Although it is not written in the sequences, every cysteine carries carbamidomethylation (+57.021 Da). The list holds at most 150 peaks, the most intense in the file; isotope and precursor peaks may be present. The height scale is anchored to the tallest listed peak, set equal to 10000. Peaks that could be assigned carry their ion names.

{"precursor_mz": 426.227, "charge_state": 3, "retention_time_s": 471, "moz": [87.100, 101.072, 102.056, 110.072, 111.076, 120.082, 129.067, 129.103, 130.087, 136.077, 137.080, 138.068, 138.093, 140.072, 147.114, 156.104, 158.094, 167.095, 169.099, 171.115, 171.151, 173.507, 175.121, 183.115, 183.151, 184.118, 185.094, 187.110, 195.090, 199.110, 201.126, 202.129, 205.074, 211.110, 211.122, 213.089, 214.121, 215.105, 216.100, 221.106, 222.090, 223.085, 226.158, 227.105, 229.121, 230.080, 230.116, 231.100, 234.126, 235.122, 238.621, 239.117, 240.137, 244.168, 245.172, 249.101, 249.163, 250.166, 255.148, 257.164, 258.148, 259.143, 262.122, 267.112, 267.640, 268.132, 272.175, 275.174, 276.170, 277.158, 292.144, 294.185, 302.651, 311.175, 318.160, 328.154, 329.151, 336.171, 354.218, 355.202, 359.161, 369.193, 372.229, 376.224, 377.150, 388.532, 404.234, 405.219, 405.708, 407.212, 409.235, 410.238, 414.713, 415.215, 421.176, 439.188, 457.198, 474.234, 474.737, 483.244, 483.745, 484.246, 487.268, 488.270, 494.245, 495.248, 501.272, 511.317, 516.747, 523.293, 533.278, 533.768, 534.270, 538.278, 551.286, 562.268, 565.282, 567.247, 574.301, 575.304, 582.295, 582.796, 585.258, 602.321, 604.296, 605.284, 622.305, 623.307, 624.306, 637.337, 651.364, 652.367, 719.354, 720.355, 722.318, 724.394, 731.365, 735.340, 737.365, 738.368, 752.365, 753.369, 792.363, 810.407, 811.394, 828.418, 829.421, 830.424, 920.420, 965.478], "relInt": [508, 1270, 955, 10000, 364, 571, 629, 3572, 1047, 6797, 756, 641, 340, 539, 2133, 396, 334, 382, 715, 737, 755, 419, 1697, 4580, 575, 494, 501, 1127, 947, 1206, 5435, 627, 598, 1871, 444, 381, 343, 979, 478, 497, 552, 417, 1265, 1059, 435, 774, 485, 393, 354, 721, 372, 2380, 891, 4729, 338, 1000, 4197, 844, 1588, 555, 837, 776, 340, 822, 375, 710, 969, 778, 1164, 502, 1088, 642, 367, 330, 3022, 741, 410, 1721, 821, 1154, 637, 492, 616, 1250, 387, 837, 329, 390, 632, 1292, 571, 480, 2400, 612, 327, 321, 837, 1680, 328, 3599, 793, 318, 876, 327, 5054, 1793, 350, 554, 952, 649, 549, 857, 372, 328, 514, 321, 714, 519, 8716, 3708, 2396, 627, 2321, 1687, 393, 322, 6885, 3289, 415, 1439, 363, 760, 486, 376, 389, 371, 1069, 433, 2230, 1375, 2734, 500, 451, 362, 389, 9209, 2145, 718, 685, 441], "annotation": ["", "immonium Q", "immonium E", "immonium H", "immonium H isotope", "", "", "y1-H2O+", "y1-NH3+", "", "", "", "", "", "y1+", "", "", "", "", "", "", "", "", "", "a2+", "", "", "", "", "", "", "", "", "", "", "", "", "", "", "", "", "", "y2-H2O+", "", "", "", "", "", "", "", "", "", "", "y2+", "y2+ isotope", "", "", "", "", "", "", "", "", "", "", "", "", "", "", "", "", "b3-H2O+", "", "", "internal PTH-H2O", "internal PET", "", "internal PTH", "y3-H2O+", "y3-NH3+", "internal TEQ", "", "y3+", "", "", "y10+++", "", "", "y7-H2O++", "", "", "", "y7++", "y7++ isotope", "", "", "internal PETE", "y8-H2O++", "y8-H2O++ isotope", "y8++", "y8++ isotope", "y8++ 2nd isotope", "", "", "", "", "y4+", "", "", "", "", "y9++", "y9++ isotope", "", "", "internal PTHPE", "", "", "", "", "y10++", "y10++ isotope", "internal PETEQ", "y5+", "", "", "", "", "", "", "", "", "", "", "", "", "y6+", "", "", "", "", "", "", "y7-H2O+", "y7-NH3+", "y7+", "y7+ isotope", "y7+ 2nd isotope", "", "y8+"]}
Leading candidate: IPTHPETEQPK
Confidence: 99%
Elemental formula: C56H89N15O19
Matched intensity: 37%
Bonds covered: 10 of 10
Organism: Saccharomyces cerevisiae
Observed mass: 1275.659 Da
Residues whose order the peaks leave open: none
Further peaks fit a co-eluting peptide: VDNFTQK, 2+, precursor 426.22. Ions: 215.11 = b2+, 275.17 = y2+, 329.15 = b3+, 376.22 = y3+, 523.29 = y4+, 637.34 = y5+, 752.37 = y6+

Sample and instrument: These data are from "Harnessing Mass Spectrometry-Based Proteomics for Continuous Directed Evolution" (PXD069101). The sample was prepared from Saccharomyces cerevisiae. Recorded for this sample: method: nano C18 LC, Orbitrap Fusion DDA, label-free. The proteins underwent trypsin digestion. The experiment used HCD for fragmentation.